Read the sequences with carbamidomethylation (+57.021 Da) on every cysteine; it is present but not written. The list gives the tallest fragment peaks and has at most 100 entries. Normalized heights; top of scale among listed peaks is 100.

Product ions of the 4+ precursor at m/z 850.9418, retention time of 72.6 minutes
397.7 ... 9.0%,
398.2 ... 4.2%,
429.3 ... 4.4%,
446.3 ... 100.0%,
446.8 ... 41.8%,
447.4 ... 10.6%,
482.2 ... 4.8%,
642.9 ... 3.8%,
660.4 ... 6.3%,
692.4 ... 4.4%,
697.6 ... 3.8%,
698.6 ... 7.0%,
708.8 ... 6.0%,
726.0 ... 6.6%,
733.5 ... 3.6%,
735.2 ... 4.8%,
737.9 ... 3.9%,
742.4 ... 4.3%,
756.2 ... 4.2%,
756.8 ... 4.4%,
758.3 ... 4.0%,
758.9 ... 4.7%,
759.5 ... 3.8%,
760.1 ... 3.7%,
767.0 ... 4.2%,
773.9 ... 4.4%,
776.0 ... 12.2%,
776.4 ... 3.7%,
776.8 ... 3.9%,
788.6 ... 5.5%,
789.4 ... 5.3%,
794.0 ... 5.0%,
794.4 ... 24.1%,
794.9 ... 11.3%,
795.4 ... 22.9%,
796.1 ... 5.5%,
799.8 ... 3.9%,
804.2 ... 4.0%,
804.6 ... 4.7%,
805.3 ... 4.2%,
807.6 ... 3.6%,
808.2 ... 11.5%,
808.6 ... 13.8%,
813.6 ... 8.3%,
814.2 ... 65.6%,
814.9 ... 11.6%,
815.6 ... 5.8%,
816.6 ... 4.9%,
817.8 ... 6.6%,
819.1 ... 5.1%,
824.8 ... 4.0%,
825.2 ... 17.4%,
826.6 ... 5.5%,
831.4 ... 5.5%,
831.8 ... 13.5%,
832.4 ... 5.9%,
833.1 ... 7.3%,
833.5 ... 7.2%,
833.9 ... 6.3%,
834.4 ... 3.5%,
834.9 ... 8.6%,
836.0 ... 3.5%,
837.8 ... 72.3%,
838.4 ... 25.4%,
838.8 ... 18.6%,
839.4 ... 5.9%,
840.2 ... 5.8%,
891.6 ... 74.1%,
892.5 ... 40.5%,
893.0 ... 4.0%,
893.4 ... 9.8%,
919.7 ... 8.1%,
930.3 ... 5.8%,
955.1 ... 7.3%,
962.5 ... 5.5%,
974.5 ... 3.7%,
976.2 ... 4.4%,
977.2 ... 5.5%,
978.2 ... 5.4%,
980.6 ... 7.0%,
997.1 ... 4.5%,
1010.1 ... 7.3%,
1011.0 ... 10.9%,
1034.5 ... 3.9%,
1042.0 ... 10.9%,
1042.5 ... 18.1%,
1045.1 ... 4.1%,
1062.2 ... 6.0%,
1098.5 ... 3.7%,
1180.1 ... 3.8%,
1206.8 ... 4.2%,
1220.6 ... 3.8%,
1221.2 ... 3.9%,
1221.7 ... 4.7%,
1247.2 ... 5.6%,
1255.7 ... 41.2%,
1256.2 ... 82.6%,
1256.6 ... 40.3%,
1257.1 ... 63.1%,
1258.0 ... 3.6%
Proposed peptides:
1) KLTENGQAVDLNVVLDKLMNEGGAPPGGFFGGR (prob. 90%)
Molecular formula: C149H238N42O47S
Calculated monoisotopic mass: 3399.7245 Da
Mass error: +4.0 ppm
Intensity explained: 27%
Cleavages seen: 7 of 32
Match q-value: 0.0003
Neutral mass: 3399.738 Da
Order taken from the database: K1-K17, L18-M19, N20-E21, P26-R33
Fragment matches: 397.7 -> y8²⁺ | 446.3 -> y9²⁺ | 776.0 -> b21³⁺ | 794.4 -> y8 | 794.9 -> b22³⁺ | 891.6 -> y9 | 892.5 -> y9 iso1 | 919.7 -> b17²⁺ | 962.5 -> y10 | 1042.0 -> b19²⁺ | 1255.7 -> b24²⁺

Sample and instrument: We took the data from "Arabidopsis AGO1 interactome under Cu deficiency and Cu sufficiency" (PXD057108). The sample was obtained from Arabidopsis thaliana. Experimental condition: strain: Col-0; material: seedlings; time: 12 days growth; extract: Strep-Tactin affinity purification of TST-AGO1 complexes. Protein cleavage by trypsin. MS instrument: Orbitrap Fusion | fragmentation: CID. Fragment tolerance: 0.5 m/z.